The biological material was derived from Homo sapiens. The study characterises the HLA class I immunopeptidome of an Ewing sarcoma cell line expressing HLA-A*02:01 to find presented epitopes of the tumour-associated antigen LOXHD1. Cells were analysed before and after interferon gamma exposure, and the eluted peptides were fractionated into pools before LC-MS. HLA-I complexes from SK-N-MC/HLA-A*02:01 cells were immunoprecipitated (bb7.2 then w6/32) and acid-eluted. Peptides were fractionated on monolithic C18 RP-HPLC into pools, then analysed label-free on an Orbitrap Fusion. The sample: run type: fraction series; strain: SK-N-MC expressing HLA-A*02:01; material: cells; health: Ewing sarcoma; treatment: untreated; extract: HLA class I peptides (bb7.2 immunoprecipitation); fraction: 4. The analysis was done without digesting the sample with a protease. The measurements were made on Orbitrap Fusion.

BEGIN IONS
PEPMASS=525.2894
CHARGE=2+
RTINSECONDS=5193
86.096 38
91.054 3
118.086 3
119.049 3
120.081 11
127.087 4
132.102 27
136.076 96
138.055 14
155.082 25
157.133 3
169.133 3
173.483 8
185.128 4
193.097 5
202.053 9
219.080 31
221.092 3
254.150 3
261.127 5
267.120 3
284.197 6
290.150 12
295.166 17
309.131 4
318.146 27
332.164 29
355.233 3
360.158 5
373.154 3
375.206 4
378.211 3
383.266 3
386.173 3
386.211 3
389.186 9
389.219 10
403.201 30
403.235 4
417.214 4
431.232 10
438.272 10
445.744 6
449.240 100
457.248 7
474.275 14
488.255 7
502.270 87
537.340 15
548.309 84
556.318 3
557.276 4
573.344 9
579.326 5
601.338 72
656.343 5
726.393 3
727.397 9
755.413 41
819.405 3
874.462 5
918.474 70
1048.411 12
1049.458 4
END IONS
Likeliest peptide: AM[+15.9949]IAVVPGYI (confidence 99%)
Chemical formula: C49H80N10O13S | Error: +1.5 ppm | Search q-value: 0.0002 | Protein match: Dolichyl-diphosphooligosaccharide--protein glycosyltransferase subunit STT3A (STT3A, P46977) | Precursor neutral mass: 1048.564 Da
Peak labels: 86.10 -> imm L/I, 132.10 -> y1, 136.08 -> imm Y, 155.08 -> b2-CH4SO, 157.13 -> internal IA-CO, 185.13 -> internal IA, 193.10 -> internal GY-CO, 219.08 -> b2, 221.09 -> internal GY, 254.15 -> internal VPG, 261.13 -> internal M[+15.9949]I, 284.20 -> internal IAV, 295.17 -> y2, 318.15 -> internal PGY, 332.16 -> b3, 375.21 -> a4, 383.27 -> internal IAVV, 403.20 -> b4, 417.21 -> internal VPGY, 431.23 -> y4-H2O, 438.27 -> b5-CH4SO, 449.24 -> y4, 474.28 -> a5, 502.27 -> b5, 537.34 -> b6-CH4SO, 548.31 -> y5, 573.34 -> a6, 601.34 -> b6, 755.41 -> b8, 918.47 -> b9